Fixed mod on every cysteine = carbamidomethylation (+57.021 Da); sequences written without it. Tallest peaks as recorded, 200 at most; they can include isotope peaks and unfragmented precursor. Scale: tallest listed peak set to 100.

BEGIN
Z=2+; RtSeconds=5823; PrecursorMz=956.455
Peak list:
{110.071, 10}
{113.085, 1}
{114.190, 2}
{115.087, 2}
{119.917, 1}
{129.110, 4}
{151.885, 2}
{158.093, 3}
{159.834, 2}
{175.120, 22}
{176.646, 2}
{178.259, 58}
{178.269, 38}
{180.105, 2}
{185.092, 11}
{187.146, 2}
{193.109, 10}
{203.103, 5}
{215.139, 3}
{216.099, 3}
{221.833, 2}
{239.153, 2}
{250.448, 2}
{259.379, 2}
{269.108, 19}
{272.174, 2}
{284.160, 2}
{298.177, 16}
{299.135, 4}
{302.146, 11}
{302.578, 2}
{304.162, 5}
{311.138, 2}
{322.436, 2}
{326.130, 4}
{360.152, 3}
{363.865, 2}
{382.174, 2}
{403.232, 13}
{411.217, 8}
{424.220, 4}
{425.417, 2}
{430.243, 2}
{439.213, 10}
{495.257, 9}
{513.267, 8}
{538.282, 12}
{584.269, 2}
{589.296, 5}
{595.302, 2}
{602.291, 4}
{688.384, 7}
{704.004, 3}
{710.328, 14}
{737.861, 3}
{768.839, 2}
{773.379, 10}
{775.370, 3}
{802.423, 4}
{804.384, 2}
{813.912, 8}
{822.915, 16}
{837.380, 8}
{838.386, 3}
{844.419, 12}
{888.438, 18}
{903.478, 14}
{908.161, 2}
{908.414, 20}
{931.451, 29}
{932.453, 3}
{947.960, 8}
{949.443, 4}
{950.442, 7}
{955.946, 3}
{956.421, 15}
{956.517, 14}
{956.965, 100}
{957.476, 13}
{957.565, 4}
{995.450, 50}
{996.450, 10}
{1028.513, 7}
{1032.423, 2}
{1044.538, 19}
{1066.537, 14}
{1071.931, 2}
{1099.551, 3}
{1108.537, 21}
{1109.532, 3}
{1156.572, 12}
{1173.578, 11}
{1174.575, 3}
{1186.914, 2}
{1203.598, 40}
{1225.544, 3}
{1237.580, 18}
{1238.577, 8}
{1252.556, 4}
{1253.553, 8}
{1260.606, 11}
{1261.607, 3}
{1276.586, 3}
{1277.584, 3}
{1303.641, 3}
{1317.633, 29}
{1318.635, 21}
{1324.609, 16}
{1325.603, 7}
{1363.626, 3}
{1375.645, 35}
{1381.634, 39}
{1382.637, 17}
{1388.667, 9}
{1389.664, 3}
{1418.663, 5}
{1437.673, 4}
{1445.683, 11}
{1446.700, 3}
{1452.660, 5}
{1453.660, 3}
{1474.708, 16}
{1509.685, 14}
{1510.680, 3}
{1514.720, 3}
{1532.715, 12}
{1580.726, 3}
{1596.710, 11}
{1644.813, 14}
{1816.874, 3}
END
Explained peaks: y1 175.120, y2 304.162, y3 403.232, y5 589.296, y7 837.380, y8 908.414, y9 995.450, y10 1108.537, y11 1237.580, y12 1324.609, y13 1381.634, y14 1452.660, y16 1596.710, b2 203.103, b9 804.384, b16 1509.685, y1-NH3 158.093, y7-CH4SO 773.379, y8-CH4SO 844.419, y9-CH4SO 931.451, y10-CH4SO 1044.538, y11-CH4SO 1173.578, y12-CH4SO 1260.606, y13-CH4SO 1317.633, y13-H2O 1363.626, y14-CH4SO 1388.667, y15-CH4SO 1445.683, y16-CH4SO 1532.715, b2-H2O 185.092, b3-H2O 298.177, b6-H2O 513.267, internal SGA 216.099, y7 13C 838.386, y9-CH4SO 13C 932.453, y9 13C 996.450, y10 13C 1109.532, y11-CH4SO 13C 1174.575, y11 13C 1238.577, y12-CH4SO 13C 1261.607, y13-CH4SO 13C 1318.635, y12 13C 1325.603, y13 13C 1382.637, y14-CH4SO 13C 1389.664, y14 13C 1453.660, b16 13C 1510.680
Sequence: TTLSGAGSEISATM(ox)ADVER, high
Modifications: oxidation on M14 | Elemental formula: C76H130N22O33S | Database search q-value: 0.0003 | Protein match: Hypothetical conserved protein (RHE_CH02340, Q2K7R6) | Residues: 1609-1627 | Species: Rhizobium etli | Observed mass: 1910.895 Da | Residues whose order the peaks leave open: S4-G5, T13-M14, A15-D16
Another precursor seems to contribute: HMGLVGDHYTNPMTLAR/2 at m/z 956.96, with b2 269.108, b3 326.130, b4 439.213, b5 538.282, b6 595.302, y6 688.384, b7 710.328, y7 802.423, y8 903.478, y9 1066.537, y10 1203.598, b11 1225.544, y12 1375.645, y13 1474.708, y15 1644.813

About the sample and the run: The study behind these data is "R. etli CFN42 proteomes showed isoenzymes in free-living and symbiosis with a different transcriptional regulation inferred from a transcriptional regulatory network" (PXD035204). The sample was taken from Rhizobium etli CFN 42. Enzyme used for proteolysis: trypsin. Spectra were recorded on LTQ using HCD fragmentation.